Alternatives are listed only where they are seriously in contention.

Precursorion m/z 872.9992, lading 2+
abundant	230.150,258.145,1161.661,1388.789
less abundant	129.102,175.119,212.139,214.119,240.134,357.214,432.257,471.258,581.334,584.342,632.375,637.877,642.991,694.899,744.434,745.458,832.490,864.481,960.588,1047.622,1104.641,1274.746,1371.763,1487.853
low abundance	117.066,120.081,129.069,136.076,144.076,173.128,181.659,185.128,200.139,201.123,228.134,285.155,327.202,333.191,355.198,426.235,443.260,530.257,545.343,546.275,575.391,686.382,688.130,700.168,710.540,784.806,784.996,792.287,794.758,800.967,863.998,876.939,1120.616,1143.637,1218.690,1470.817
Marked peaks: 117.066 (a1), 173.128 (internal-SI-CO), 175.119 (y1), 200.139 (internal-NL-CO), 201.123 (internal-SI), 214.119 (internal-VN), 228.134 (internal-NL), 230.150 (a2), 240.134 (b2-H2O), 258.145 (b2), 285.155 (internal-NLG), 327.202 (internal-LVN), 357.214 (b3), 432.257 (y4), 443.260 (a4), 471.258 (b4), 545.343 (y5), 581.334 (y12^2), 584.342 (b5), 632.375 (y6), 637.877 (y13^2), 686.382 (y14-NH3^2), 694.899 (y14^2), 744.434 (y15^2), 745.458 (y7), 800.967 (y16^2), 832.490 (y8), 863.998 (precursor-H2O^2), 864.481 (precursor-NH3^2), 960.588 (y9), 1047.622 (y10), 1104.641 (y11), 1161.661 (y12), 1274.746 (y13), 1371.763 (y14-NH3), 1388.789 (y14), 1470.817 (y15-NH3), 1487.853 (y15)
Proposed peptide: (cam)-SLVNLGGSKSISISVAR
Match confidence: fairly confident
Mods: carbamidomethylation on the N-terminus | Monoisotopic mass: 1743.9843 Da | Backbone bonds with an ion: 14 of 16 | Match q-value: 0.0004 | From protein: Keratin, type II cytoskeletal 1 (KRT1, P04264) | Taxon: Homo sapiens

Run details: The sample analysed here came from Mus musculus. Experimental condition: material: keratinocytes; genotype: Cre-inducible TurboID-MAP3K1 transgenic. Digestion was done with trypsin. MS2 spectra: HCD, acquired on Orbitrap Eclipse.